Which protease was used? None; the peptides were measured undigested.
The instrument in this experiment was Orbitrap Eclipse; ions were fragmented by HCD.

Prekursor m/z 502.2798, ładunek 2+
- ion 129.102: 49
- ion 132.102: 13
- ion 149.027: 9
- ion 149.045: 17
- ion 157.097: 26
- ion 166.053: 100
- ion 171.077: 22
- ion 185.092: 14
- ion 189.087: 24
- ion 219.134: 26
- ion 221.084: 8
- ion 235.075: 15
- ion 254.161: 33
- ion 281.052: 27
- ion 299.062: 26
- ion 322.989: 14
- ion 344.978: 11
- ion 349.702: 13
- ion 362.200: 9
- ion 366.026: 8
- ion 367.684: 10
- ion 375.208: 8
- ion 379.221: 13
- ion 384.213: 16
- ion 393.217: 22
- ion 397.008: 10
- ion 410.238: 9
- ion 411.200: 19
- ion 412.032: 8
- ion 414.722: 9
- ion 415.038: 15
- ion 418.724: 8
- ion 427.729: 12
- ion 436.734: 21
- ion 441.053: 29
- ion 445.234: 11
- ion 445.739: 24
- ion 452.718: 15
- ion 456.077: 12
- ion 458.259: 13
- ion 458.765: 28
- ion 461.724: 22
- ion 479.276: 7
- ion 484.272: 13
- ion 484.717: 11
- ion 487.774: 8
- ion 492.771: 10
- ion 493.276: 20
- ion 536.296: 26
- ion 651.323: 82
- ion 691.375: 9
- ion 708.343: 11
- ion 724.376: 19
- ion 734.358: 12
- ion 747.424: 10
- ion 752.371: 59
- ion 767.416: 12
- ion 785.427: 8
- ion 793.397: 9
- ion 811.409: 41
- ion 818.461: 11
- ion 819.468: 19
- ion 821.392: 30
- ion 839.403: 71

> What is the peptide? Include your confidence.
SPKRNTTSL
Estimated confidence: 0.99
Alternatives: none

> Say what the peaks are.
* 132.10 = y1
* 219.13 = y2
* 691.38 = y6
* 819.47 = y7
* 410.24 = y7²⁺
* 458.77 = y8²⁺
* 185.09 = b2
* 785.43 = b7
* 393.22 = b7²⁺
* 436.73 = b8²⁺
* 767.42 = b7-H2O
* 384.21 = b7-H2O²⁺
* 427.73 = b8-H2O²⁺
* 157.10 = a2
* 493.28 = precursor-H2O²⁺
Probable second peptide in the scan: RPPGQDTSM(+15.99) (2+), giving y1 166.05, b2 254.16, b5 536.30, b6 651.32, b7 752.37, b8 839.40